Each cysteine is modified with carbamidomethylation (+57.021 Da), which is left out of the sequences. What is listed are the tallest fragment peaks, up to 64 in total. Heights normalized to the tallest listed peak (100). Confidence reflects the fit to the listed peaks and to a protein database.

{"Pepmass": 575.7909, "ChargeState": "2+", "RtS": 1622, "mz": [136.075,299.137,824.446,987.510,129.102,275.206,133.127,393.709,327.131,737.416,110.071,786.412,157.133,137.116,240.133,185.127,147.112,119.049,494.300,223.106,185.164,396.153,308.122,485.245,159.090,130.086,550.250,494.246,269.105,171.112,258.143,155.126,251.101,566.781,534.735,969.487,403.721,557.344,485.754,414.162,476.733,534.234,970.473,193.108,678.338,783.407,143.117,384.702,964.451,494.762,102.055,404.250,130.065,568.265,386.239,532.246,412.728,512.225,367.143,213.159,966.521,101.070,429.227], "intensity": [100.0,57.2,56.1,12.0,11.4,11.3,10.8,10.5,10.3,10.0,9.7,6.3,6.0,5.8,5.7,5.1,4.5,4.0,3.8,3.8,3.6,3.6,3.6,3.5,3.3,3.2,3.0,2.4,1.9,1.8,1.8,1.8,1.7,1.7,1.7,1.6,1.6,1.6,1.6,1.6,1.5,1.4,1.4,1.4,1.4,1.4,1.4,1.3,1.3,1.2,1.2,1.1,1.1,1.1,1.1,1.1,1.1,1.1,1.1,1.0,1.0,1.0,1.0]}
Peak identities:
imm E: 102.06
y1-H2O: 129.10
y1-NH3: 130.09
imm Y: 136.08
internal GL-CO: 143.12
y1: 147.11
internal GL: 171.11
internal YS-CO: 223.11
internal EK-H2O: 240.13
internal YS: 251.10
internal EK: 258.14
y2: 275.21
a2: 299.14
internal SYG: 308.12
b2: 327.13
y3-H2O: 386.24
b3-H2O: 396.15
y7-H2O^2+: 403.72
y3: 404.25
y7^2+: 412.73
b3: 414.16
prec-H2O^2+: 566.78
y6: 737.42
y7: 824.45
y8: 987.51
ID: YYSYGLEKK
P(correct): 99%
Molecular formula: C55H79N11O16
Mass error: -2.9 ppm
Bond coverage: 6 of 8
Taxon: Homo sapiens
Measured neutral mass: 1149.567 Da
Order taken from the database: Y4-L6

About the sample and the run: Source species: Homo sapiens. The sample: extract: whole proteome; method: triplex SILAC (light/medium/heavy), basic reversed-phase fractionation, Q Exactive; silac mix: light lenalidomide 1 uM, medium lenalidomide 10 uM, heavy DMSO; fraction: 23. Enzyme used for proteolysis: trypsin. Fragment ions were generated by HCD.